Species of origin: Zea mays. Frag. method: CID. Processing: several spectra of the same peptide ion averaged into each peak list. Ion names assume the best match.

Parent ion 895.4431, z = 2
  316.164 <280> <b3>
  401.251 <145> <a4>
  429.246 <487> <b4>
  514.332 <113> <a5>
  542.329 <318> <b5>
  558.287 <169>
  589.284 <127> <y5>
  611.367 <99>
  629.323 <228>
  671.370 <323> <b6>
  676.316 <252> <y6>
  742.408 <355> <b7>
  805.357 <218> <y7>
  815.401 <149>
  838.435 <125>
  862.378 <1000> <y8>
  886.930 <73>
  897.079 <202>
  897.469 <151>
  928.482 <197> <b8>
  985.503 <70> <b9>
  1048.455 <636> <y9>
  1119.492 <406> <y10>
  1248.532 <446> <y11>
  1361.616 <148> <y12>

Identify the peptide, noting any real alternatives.
ALMLIEAWGESGDELR
Probability: 0.99

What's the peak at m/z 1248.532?
m/z 1248.532 corresponds to y11, i.e. the last 11 residues (EAWGESGDELR), charge 1+.